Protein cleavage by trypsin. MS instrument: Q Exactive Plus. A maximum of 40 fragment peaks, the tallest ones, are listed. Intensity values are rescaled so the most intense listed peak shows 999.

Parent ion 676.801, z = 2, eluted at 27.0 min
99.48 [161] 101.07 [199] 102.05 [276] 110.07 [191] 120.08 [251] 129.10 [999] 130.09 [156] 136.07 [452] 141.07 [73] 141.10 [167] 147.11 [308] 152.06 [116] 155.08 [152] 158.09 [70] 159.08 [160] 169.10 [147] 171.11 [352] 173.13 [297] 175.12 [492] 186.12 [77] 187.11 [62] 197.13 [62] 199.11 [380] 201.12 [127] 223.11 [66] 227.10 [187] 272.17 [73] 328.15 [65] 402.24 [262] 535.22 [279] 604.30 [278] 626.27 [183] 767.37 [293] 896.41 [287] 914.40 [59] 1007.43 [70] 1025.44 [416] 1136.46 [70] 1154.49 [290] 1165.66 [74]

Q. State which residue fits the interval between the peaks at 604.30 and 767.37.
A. Difference 163.07, in line with tyrosine (Y) (residue mass 163.06).

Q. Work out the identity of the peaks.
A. 102.05 imm E | 136.07 imm Y | 158.09 y_1-NH3 | 171.11 a_2 | 175.12 y_1 | 199.11 b_2 | 227.10 internal-PE | 328.15 b_3 | 402.24 y_3 | 604.30 y_5 | 626.27 y_10++ | 767.37 y_6 | 896.41 y_7 | 1007.43 y_8-H2O | 1025.44 y_8 | 1136.46 y_9-H2O | 1154.49 y_9

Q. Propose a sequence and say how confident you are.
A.
1) TPEEEYSDNLR [0.99]

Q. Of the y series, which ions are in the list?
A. y1, y3, y5, y6, y7, y8, y9 and y10.